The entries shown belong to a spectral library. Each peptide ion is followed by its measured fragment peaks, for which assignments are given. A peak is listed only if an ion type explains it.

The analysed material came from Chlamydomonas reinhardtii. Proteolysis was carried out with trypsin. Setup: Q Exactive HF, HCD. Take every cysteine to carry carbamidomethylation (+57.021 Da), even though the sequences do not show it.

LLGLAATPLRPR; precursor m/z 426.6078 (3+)
• 175.119 , 19 [y1]
• 199.180 , 65 [a2]
• 227.175 , 10 [b2]
• 242.149 , 22 [int. GLA]
• 284.196 , 16 [b3]
• 319.708 , 19 [y5^2]
• 441.270 , 33 [y8^2]
• 497.810 , 14 [y9^2]
• 526.322 , 100 [y10^2]
• 582.865 , 24 [y11^2]
• 621.384 , 15 [y5-NH3]
• 638.411 , 18 [y5]
Estimated confidence: 0.99

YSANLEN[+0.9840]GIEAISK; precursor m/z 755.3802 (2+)
• 102.055 , 9 [imm. E]
• 129.102 , 26 [y1-H2O]
• 130.087 , 12 [y1-NH3]
• 136.076 , 100 [imm. Y]
• 147.113 , 19 [y1]
• 223.106 , 24 [a2]
• 233.093 , 32 [b2-H2O]
• 234.145 , 38 [y2]
• 251.103 , 19 [b2]
• 273.119 , 15 [int. SAN]
• 304.129 , 17 [b3-H2O]
• 418.265 , 19 [y4]
• 436.182 , 11 [b4]
• 547.308 , 16 [y5]
• 832.449 , 22 [y8]
• 961.483 , 27 [y9]
• 1074.560 , 14 [y10]
Estimated confidence: 0.95